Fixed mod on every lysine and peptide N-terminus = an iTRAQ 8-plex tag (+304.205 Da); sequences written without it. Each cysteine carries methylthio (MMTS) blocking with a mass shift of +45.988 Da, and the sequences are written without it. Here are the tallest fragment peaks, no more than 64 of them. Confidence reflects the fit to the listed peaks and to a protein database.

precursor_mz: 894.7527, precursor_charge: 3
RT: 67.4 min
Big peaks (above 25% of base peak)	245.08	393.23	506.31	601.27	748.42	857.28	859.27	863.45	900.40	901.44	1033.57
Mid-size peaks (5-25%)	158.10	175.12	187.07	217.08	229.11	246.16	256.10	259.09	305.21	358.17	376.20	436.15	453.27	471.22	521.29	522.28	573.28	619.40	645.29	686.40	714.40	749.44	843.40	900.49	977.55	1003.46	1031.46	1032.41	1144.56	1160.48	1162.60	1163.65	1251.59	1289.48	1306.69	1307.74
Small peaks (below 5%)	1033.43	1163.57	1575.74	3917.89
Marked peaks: 175.12 y1, 246.16 y2, 305.21 tag ion, 376.20 y3-NH3, 393.23 y3, 506.31 y4, 573.28 a2, 601.27 b2, 619.40 y5, 843.40 b4, 863.45 y7, 1003.46 a6, 1031.46 b6, 1033.57 y9, 1162.60 y10
Proposed peptides:
* FCLEGMEESGSEGLDELIFAR | 99%
Modifications: only the fixed ones
Formula: C108[13C]7H180N27[15N]O39S3
Monoisotopic mass: 2681.2330 Da
Error: +1.2 ppm
Species: Homo sapiens
Measured neutral mass: 2681.236 Da
Residues the ladder does not order: F1-C2, L3-E4, G5-M6, E7-S11, G13-L14, D15-E16

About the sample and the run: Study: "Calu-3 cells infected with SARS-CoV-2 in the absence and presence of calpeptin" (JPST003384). The sample analysed here came from Homo sapiens. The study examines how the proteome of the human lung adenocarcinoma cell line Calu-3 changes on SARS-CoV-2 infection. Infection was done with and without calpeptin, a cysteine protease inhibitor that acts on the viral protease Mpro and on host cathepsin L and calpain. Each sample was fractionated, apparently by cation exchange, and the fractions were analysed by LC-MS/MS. The sample: strain: Calu-3; material: cells. Proteins were subjected to digestion with trypsin. The experiment used TripleTOF 5600 as its mass spectrometer.